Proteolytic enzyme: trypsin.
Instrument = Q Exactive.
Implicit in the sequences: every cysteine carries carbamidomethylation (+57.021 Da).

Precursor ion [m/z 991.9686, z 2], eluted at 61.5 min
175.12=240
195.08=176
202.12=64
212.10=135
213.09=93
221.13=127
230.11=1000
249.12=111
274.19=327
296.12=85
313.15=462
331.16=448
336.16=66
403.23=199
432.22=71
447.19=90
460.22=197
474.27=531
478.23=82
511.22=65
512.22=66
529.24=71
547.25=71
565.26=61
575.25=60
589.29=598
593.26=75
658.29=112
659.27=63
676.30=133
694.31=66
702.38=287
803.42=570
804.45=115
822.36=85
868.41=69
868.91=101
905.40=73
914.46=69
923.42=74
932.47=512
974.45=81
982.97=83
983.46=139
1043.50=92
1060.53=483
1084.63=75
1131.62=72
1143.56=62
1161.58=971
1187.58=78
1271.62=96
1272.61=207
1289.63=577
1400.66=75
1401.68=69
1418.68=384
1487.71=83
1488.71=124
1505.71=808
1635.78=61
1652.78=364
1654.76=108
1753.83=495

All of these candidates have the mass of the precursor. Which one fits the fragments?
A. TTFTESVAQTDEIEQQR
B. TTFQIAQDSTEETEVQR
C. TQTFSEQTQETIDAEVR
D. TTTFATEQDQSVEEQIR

C
Totals of matched b and y ions: 1 for A, 3 for B, 22 for C and 1 for D.

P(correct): 99%
Assigned peaks: 230.11 is b(2) | 1161.58 is y(10) | 1505.71 is y(13) | 589.29 is y(5) | 1289.63 is y(11) | 803.42 is y(7) | 474.27 is y(4) | 932.47 is y(8) | 1753.83 is y(15) | 1060.53 is y(9) | 313.15 is b(3)-18 | 331.16 is b(3) | 1418.68 is y(12) | 1652.78 is y(14) | 274.19 is y(2) | 702.38 is y(6) | 175.12 is y(1) | 1272.61 is y(11)-17 | 403.23 is y(3) | 460.22 is b(4)-18 | 983.46 is parent-17^2+ | 212.10 is b(2)-18 | 676.30 is b(6)-18 | 221.13 is internal TF-28 | 1488.71 is y(13)-18 isotope | 249.12 is internal TF | 868.91 is y(15)-17^2+ | 1271.62 is y(11)-18 | 213.09 is b(2)-17 | 1043.50 is y(9)-17 | 822.36 is b(7) | 982.97 is parent-18^2+ | 1487.71 is y(13)-18 | 478.23 is b(4) | 1400.66 is y(12)-18 | 923.42 is b(8) | 905.40 is b(8)-18 | 547.25 is b(5)-18 | 914.46 is y(8)-18 | 868.41 is y(15)-18^2+ | 694.31 is b(6) | 336.16 is internal TFS | 202.12 is a(2) | 1143.56 is y(10)-18 | 565.26 is b(5)